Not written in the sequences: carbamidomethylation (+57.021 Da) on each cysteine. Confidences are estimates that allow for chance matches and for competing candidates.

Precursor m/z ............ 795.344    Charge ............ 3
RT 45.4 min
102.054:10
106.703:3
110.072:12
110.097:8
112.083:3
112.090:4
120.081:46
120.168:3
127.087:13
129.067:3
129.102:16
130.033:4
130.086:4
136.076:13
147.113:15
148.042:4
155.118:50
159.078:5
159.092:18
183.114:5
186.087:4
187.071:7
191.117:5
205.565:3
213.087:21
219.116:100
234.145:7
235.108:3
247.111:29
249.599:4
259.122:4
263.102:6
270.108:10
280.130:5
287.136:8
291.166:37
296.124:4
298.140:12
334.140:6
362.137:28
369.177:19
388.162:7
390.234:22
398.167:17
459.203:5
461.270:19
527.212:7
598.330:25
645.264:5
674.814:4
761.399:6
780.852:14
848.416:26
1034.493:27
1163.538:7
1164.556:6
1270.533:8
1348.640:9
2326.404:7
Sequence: M(+15.99)VDAFDEPDGQEWSYHAVGSK
Probability correct: 99%
PTMs: oxidation on M1
Formula: C104H146N26O37S
Calculated mass: 2383.0063 Da
Intensity explained: 79%
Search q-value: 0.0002
Neutral mass: 2383.010 Da
Residues the ladder does not order: M1-V2, A4-E7, P8-D9, G10-Q11
Fragment annotation:
| m/z | ion |
|---|---|
| 219.116 | a2 |
| 120.081 | immonium F |
| 291.166 | y3 |
| 247.111 | b2 |
| 362.137 | b3 |
| 1034.493 | y9 |
| 848.416 | y8 |
| 598.330 | y6 |
| 390.234 | y4 |
| 213.087 | PD internal |
| 461.270 | y5 |
| 369.177 | b4-64 |
| 159.092 | immonium W |
| 398.167 | PDGQ internal |
| 129.102 | y1-18 |
| 147.113 | y1 |
| 780.852 | y14^2+ |
| 136.076 | immonium Y |
| 110.072 | immonium H |
| 298.140 | b3-64 |
| 102.054 | immonium E |
| 270.108 | PDG internal |
| 1348.640 | y12 |
| 388.162 | SYH internal |
| 234.145 | y2 |
| 1163.538 | y10 |
| 187.071 | DA internal |
| 527.212 | PDGQE internal |
| 761.399 | y7 |
| 263.102 | FD internal |
| 334.140 | a3 |
| 183.114 | b2-64 |
| 130.086 | y1-17 |
| 186.087 | GQ internal |
| 674.814 | y12^2+ |
| 235.108 | FD-28 internal |

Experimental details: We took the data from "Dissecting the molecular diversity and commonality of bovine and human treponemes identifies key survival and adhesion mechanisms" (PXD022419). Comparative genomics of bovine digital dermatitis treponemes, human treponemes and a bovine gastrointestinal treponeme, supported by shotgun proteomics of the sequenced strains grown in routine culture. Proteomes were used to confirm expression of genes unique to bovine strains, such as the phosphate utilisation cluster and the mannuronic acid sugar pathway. Conditions of this sample: organism: Treponema pedis; material: cell pellet. Digestion of the proteins employed trypsin. MS instrument: Q Exactive.